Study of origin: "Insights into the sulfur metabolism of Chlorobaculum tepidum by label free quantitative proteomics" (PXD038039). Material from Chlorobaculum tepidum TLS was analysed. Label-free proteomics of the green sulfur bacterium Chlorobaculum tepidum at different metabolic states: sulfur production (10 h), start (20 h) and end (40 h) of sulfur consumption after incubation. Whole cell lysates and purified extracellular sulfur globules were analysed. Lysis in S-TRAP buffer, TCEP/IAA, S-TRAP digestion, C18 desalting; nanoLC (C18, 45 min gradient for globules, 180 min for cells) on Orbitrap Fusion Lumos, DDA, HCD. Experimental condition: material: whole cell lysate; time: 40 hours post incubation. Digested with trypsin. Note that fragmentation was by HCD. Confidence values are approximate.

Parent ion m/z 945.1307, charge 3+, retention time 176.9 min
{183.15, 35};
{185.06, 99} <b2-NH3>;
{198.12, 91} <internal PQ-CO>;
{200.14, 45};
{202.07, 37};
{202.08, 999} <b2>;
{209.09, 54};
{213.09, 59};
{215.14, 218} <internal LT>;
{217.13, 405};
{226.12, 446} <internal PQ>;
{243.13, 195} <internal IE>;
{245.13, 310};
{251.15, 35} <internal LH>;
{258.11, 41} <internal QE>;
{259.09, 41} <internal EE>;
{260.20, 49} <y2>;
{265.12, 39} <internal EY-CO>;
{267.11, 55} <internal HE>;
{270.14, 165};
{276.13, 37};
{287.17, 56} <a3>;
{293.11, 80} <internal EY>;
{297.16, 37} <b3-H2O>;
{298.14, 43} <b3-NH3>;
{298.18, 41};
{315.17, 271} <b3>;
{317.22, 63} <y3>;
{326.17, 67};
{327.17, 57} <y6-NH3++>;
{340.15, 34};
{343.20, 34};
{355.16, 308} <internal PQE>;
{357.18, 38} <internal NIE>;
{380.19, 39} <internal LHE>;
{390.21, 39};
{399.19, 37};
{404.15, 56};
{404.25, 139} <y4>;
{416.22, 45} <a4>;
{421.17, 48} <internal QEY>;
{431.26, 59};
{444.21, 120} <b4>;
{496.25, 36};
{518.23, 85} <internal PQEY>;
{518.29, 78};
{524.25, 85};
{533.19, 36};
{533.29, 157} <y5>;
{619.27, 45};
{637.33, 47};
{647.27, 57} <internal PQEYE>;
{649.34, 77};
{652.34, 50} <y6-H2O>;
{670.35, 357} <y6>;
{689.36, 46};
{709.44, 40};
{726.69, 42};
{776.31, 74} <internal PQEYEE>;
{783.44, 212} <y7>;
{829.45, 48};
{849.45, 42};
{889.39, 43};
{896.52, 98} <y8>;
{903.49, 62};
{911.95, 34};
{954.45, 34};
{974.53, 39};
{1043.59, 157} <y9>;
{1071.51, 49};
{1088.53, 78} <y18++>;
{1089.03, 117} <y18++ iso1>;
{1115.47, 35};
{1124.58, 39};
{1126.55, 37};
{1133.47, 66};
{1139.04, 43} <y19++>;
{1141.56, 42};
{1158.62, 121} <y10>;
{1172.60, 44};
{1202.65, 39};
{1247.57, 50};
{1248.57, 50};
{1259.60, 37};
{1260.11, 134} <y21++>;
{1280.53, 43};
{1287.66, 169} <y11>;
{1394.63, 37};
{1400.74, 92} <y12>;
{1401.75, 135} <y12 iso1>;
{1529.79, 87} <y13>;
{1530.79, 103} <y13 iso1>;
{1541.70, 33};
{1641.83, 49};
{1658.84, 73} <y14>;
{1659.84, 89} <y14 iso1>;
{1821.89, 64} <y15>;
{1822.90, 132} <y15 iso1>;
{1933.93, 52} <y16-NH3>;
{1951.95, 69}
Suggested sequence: SNIELTPQEYEELEDFLLHESGLK
Probability correct: 0.99
Also possible: nothing close
PTMs: none
Molecular formula: C126H193N29O45
Theoretical neutral mass: 2832.3705 Da
Error: -0.1 ppm
Matched intensity: 68%
Cleavages seen: 19 of 23
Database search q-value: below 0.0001
Source protein: YecA family protein (CT2274, Q8KA93)
Protein positions: 9-32
Order not shown by the fragments: S1-N2, P7-E9, L23-K24